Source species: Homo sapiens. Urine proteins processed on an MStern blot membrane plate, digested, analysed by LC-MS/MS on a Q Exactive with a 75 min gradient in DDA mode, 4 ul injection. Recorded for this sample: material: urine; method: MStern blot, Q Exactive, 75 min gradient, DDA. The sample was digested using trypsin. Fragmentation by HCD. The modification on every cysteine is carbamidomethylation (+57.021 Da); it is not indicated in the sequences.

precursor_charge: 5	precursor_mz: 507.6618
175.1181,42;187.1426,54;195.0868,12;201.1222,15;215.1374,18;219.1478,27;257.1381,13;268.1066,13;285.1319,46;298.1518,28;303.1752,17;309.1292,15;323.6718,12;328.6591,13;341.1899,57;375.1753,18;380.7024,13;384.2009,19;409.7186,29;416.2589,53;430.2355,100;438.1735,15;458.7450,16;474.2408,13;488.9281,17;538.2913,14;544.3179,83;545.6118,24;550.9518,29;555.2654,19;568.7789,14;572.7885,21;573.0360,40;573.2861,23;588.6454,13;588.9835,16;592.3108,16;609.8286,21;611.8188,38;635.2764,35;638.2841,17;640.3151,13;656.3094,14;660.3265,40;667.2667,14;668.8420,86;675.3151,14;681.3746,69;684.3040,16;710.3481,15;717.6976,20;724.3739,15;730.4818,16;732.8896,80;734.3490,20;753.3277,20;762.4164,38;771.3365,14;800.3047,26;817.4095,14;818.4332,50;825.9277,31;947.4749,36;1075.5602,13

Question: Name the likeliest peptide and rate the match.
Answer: VFHGNESLWKNFKEHHQLQR
Conf.: almost certain

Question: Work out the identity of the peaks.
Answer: 175.1181: y1, 303.1752: y2, 416.2589: y3, 544.3179: y4, 681.3746: y5, 341.1899: y5(2+), 818.4332: y6, 409.7186: y6(2+), 947.4749: y7, 474.2408: y7(2+), 1075.5602: y8, 538.2913: y8(2+), 611.8188: y9(2+), 668.8420: y10(2+), 732.8896: y11(2+), 488.9281: y11(3+), 825.9277: y12(2+), 550.9518: y12(3+), 588.6454: y13(3+), 717.6976: y17(3+), 384.2009: b3, 555.2654: b5, 684.3040: b6, 771.3365: b7, 660.3265: y10-NH3(2+), 724.3739: y11-NH3(2+), 817.4095: y12-NH3(2+), 753.3277: b7-H2O, 219.1478: a2, 656.3094: a6, 195.0868: int. HG, 201.1222: int. SL, 257.1381: int. FH-CO, 285.1319: int. FH, 309.1292: int. HGN, 438.1735: int. HGNE, 588.9835: y13(3+) M+1

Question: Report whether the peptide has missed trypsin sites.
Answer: The missed-cleavage count is 2, with no cut after K10 and K13.

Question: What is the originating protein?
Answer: Dehydrogenase/reductase SDR family member 2, mitochondrial (DHRS2, Q13268), residues 225 to 244.

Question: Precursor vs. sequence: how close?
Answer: Referenced to the computed m/z of 507.6618, the error is 0.0 ppm.

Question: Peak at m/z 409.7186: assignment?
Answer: The ion at m/z 409.7186 is y6(2+), corresponding to the last 6 residues (HHQLQR), charge 2+.